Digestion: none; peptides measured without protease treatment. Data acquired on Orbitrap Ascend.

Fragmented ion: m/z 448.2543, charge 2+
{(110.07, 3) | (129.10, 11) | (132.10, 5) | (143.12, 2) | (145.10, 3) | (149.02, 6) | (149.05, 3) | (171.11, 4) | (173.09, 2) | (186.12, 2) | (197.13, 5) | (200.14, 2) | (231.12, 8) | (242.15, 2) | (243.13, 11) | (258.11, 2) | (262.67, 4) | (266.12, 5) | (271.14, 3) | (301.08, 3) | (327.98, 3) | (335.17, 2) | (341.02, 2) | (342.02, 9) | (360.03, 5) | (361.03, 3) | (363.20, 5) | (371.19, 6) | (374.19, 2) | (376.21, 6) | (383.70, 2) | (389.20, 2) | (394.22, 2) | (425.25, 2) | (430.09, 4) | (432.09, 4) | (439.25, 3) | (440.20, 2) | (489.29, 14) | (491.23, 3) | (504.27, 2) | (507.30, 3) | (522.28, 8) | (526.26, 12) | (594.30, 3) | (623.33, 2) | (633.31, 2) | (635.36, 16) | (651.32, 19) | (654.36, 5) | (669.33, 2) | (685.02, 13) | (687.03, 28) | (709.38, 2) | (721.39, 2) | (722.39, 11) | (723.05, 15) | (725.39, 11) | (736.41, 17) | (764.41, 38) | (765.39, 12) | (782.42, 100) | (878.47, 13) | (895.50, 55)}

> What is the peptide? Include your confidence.
IGAKHQEL (very high, 99%)

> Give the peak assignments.
imm. H (110.07), y1 (132.10), a2 (143.12), b2 (171.11), internal AK (200.14), b3 (242.15), y2-H2O (243.13), internal QE (258.11), internal HQ (266.12), y6(2+) (363.20), y3-H2O (371.19), b7-NH3(2+) (374.19), y3 (389.20), internal KHQ (394.22), prec-H2O(2+) (439.25), b5-H2O (489.29), b5 (507.30), y4 (526.26), b6 (635.36), y5 (654.36), y6 (725.39), a7 (736.41), b7 (764.41), y7-NH3 (765.39), y7 (782.42), prec (895.50)